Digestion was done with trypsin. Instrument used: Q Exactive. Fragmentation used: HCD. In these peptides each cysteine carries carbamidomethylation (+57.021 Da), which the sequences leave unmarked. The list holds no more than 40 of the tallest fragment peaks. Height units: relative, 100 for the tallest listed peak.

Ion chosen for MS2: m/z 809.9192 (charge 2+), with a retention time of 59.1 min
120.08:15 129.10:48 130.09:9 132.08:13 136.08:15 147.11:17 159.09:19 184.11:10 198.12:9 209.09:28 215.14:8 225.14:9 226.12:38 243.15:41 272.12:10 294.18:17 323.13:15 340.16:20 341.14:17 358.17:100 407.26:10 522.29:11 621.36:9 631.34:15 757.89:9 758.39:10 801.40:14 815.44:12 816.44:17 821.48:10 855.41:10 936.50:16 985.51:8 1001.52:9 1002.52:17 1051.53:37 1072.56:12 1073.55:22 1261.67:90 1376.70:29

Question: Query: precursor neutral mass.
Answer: The m/z less the proton mass (1.00728), all multiplied by 2, is 1617.824 Da.

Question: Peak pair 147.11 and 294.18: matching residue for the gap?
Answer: The gap amounts to 147.07; the matching residue is phenylalanine (F) at residue mass 147.07.

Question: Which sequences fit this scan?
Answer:
* NKDPLN(deam)DTVVDLFK - 99%

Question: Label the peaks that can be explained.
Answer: 120.08 F immonium | 129.10 y1-H2O | 130.09 y1-NH3 | 147.11 y1 | 225.14 b2-H2O | 226.12 b2-NH3 | 243.15 b2 | 294.18 y2 | 340.16 b3-H2O | 341.14 b3-NH3 | 358.17 b3 | 407.26 y3 | 522.29 y4 | 621.36 y5 | 631.34 y11++ | 801.40 prec-NH3++ | 821.48 y7 | 936.50 y8 | 1051.53 y9 | 1261.67 y11 | 1376.70 y12

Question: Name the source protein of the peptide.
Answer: Myosin heavy chain, muscle (PSYICH_LOCUS1747, A0A9P0CBR1), residues 597 to 610.